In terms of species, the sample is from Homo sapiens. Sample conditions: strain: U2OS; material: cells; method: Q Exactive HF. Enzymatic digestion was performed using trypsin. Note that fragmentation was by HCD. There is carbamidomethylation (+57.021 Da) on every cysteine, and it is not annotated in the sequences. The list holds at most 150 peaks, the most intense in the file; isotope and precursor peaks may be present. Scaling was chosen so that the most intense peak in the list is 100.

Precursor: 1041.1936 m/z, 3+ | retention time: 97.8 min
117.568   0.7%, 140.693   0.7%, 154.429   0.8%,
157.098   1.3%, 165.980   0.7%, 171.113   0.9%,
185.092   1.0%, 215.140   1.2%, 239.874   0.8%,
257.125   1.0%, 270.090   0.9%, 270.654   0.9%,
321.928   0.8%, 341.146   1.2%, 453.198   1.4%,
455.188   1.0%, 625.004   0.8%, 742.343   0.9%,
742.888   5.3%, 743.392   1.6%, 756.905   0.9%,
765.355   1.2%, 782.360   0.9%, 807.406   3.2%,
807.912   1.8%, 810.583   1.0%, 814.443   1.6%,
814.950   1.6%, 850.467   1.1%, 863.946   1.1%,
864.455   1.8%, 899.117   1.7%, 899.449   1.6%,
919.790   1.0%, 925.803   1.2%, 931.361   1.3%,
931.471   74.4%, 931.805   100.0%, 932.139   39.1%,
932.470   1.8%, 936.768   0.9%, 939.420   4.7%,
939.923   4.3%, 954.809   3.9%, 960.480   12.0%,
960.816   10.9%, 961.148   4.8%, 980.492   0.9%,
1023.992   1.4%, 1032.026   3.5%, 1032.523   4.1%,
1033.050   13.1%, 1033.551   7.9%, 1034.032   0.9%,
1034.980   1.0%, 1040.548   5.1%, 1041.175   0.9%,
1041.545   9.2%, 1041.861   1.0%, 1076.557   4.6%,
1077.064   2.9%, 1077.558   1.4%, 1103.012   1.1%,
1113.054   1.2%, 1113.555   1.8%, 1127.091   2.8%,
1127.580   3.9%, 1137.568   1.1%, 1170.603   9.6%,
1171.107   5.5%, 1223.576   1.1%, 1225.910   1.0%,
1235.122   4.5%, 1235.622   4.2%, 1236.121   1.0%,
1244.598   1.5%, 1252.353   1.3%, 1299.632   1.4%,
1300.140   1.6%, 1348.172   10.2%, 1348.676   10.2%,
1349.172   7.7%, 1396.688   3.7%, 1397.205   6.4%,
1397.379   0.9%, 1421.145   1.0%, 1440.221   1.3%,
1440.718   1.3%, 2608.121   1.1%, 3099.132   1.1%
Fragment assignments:
742.89 → y13^2
807.41 → y14^2
863.95 → y15^2
1033.05 → y18^2
1076.56 → y19^2
1127.09 → y20^2
1170.60 → y21^2
1235.12 → y22^2
1299.63 → y23^2
1348.17 → y24^2
1396.69 → y25^2
931.47 → y25^3
1440.22 → y26^2
960.48 → y26^3
782.36 → b7
215.14 → a2
453.20 → internal-PPEE
743.39 → y13^2 13C
807.91 → y14^2 13C
864.46 → y15^2 13C
931.81 → y25^3 13C
932.14 → y25^3 13C2
932.47 → y25^3 13C3
960.82 → y26^3 13C
961.15 → y26^3 13C2
1033.55 → y18^2 13C
1077.06 → y19^2 13C
1077.56 → y19^2 13C2
1171.11 → y21^2 13C
1235.62 → y22^2 13C
1236.12 → y22^2 13C2
1300.14 → y23^2 13C
1348.68 → y24^2 13C
1349.17 → y24^2 13C2
1440.72 → y26^2 13C
Peptide: ELSPPEESTSPQIIEPSSDVESREPILR - 0.90
Mods: none | Molecular formula: C133H217N35O51 | Mass error: +4.1 ppm | Explained intensity: 79% | Bond coverage: 12 of 27 | Protein match: Zinc finger and BTB domain-containing protein 37 (ZBTB37, Q5TC79) | Position in protein: 186-213 | Measured neutral mass: 3120.559 Da | Residues the ladder does not order: E1-L2, P11-I13, P16-R28